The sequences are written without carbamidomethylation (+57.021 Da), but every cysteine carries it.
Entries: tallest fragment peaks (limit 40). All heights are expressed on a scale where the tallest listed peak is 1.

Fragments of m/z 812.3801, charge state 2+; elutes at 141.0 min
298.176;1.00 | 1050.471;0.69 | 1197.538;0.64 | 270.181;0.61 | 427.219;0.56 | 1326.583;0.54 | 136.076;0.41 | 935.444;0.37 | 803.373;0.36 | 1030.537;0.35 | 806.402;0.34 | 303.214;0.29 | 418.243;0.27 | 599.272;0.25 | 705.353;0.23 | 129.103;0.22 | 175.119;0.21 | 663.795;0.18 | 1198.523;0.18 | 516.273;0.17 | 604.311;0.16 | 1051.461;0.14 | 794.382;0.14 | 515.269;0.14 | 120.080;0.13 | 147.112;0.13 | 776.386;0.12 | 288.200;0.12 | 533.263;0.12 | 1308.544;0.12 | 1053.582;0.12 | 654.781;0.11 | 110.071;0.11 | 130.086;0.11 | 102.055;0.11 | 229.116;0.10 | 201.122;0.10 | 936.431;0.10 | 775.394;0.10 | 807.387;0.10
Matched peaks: 298.18 b3; 1050.47 y9; 1197.54 y10; 270.18 a3; 427.22 b4; 1326.58 y11; 935.44 y8; 803.37 precursor-H2O²⁺; 806.40 y7; 303.21 y2; 418.24 y3; 599.27 y10²⁺; 705.35 y6; 129.10 y1-H2O; 663.80 y11²⁺; 604.31 y5; 120.08 Imm-F; 147.11 y1; 533.26 y4; 130.09 y1-NH3; 102.06 Imm-E; 229.12 internal-VE; 201.12 internal-VE-CO
Matches:
#1 [Formyl]-LGVEFDETTADDRK (prob. 0.90)
Mods: formylation on the N-terminus | Formula: C68H106N18O28 | Mass error: +2.0 ppm | Explained intensity: 73% | Cleavages seen: 11 of 13 | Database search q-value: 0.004 | Neutral mass: 1622.746 Da

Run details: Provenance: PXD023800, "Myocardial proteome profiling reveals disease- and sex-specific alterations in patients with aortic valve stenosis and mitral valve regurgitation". Taxon: Homo sapiens. Recorded for this sample: run type: pooled QC; method: Q Exactive HF-X, label-free data-dependent acquisition, unfractionated. Protease for the digest: trypsin. The technique used to fragment the peptides was HCD.